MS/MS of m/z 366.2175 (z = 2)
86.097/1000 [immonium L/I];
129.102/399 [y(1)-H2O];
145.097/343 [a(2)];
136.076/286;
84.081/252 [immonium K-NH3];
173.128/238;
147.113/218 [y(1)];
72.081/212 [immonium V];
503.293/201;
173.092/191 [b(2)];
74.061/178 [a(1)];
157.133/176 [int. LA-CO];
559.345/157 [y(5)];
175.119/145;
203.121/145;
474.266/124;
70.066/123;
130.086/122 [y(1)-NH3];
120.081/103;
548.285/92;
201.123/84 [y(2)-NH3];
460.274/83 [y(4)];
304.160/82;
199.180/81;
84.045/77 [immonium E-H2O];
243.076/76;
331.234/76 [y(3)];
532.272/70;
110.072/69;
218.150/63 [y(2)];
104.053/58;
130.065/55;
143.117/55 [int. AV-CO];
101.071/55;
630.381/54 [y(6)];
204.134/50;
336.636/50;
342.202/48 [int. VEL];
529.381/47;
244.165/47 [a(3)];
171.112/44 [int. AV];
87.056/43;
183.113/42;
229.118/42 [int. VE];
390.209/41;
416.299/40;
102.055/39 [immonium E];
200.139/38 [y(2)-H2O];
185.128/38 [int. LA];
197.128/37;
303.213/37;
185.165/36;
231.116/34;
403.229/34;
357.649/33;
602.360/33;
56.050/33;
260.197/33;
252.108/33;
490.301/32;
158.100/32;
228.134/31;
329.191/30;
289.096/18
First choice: TAVELAK - 99%
Modified residues: none | Elemental formula: C32H58N8O11 | Theoretical neutral mass: 730.4225 Da | Bonds covered: 6 of 6 | Measured neutral mass: 730.420 Da | Residues whose order the peaks leave open: none

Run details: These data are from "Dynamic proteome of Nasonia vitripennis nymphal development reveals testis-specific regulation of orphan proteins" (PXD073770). organism=Nasonia vitripennis. For digestion, trypsin was used. Instrument for these spectra: Q Exactive HF.